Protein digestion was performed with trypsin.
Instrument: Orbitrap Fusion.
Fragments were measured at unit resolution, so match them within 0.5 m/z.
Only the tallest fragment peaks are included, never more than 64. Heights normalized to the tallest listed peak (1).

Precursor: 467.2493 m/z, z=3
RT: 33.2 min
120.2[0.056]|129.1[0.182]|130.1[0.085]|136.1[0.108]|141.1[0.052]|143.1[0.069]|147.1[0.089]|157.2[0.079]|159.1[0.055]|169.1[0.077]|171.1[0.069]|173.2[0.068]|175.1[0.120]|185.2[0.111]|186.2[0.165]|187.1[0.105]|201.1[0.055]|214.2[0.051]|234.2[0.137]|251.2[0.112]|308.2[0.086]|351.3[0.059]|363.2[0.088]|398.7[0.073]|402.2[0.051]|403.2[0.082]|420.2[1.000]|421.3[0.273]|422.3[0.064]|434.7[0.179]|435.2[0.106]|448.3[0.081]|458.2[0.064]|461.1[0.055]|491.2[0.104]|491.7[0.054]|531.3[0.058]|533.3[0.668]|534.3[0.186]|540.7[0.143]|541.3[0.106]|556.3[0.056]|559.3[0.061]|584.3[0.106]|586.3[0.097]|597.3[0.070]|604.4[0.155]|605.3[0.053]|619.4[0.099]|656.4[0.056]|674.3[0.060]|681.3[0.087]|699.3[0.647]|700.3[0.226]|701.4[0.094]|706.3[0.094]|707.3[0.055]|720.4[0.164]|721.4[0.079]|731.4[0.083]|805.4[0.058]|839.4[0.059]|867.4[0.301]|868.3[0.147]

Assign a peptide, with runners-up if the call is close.
IHGIYDPAIGSTR
Probability: 0.99

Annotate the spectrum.
420.2: y4 | 533.3: y5 | 699.3: b6 | 867.4: b8 | 700.3: b6 13C | 534.3: y5 13C | 434.7: b8^2+ | 604.4: y6 | 868.3: b8 13C | 175.1: y1 | 251.2: b2 | 136.1: immonium Y | 584.3: b5 | 491.2: b9^2+ | 363.2: y3 | 681.3: b6-H2O | 308.2: b3 | 403.2: b4-H2O or y4-NH3 | 157.2: y1-H2O | 398.7: b7^2+ | 351.3: y7^2+ | 556.3: a5 | 605.3: y6 13C | 402.2: y4-H2O

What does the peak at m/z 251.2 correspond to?
The ion b2 accounts for m/z 251.2: the first 2 residues (IH), charge 1+.

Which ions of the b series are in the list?
b2, b3, b5, b6, b7, b8 and b9.

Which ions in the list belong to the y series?
y1, y3, y4, y5, y6 and y7.

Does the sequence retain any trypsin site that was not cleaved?
The peptide contains none.